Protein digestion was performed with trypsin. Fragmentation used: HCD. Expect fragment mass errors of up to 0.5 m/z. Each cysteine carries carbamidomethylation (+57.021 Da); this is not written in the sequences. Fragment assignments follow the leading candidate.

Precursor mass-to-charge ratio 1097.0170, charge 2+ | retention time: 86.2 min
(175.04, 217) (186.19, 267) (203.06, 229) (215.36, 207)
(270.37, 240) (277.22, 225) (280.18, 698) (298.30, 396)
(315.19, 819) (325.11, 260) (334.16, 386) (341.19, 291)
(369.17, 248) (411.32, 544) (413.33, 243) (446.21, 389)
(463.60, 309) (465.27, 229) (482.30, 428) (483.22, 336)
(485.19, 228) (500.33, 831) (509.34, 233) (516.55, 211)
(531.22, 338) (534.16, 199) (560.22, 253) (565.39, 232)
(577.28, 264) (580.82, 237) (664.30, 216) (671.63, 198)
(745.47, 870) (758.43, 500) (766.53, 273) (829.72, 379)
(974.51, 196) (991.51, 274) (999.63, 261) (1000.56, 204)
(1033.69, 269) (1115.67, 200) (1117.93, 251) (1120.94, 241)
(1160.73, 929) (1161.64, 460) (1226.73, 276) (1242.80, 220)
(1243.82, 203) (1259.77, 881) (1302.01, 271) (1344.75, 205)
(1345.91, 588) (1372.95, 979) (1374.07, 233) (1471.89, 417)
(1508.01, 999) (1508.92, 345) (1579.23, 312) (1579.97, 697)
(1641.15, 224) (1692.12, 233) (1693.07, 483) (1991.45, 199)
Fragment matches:
* 745.47 = y7
* 974.51 = y9
* 1160.73 = y11
* 580.82 = y11++
* 1259.77 = y12
* 1372.95 = y13
* 1471.89 = y14
* 277.22 = b2
* 465.27 = b4
* 1033.69 = b10
* 1242.80 = y12-NH3
* 1161.64 = y11 isotope
* 1243.82 = y12-NH3 isotope
* 1374.07 = y13 isotope
Peptide call: FEMGDAAVLVSVNDGPNNTSR
Posterior probability: 99%
Mods: none; Theoretical neutral mass: 2192.0168 Da; Explained intensity: 27%; Bonds covered: 8 of 20; Protein: YbjN domain-containing protein (DR_1245, Q9RUY5)